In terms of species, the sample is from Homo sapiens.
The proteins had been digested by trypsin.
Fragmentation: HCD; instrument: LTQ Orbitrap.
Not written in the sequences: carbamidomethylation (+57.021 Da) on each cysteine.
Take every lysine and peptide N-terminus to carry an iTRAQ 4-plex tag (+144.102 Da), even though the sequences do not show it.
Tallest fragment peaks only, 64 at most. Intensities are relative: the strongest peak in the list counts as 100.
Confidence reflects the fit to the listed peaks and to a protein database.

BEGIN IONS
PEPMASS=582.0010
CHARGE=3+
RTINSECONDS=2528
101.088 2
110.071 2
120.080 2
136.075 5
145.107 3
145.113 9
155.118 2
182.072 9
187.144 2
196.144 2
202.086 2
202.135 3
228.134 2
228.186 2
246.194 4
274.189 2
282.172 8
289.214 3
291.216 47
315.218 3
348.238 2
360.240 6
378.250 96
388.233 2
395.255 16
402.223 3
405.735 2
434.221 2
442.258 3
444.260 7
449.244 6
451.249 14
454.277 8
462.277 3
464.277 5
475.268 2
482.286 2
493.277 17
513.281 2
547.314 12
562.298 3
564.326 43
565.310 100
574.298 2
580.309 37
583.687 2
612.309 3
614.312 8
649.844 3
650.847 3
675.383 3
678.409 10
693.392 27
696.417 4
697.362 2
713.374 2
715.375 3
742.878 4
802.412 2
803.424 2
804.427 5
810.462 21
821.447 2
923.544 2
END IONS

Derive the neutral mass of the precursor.
1742.981 Da. Working: subtract the proton mass 1.00728 from the m/z, then multiply by 3.

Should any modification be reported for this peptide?
None.

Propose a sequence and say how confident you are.
HISTLNIQLSDSK (confident)

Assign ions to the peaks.
- 378.25: y2
- 291.22: y1
- 580.31: y4
- 693.39: y5
- 810.46: b6
- 493.28: y3
- 395.26: b2
- 678.41: b5-H2O
- 282.17: b1
- 360.24: y2-H2O
- 464.28: b3-H2O
- 804.43: y6-NH3
- 696.42: b5
- 562.30: y4-H2O
- 675.38: y11^2
- 402.22: y6-H2O^2
- 462.28: b7^2
- 475.27: y3-H2O
- 482.29: b3
- 405.74: b6^2
- 228.13: internal LN
- 110.07: Imm-H
- 274.19: y1-NH3
- 821.45: y6
- 923.54: b7

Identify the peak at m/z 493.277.
For m/z 493.277, the assignment is y3: the last 3 residues (DSK), charge 1+.

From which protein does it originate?
Myosin-11 (MYH11, P35749), residues 1365 to 1377.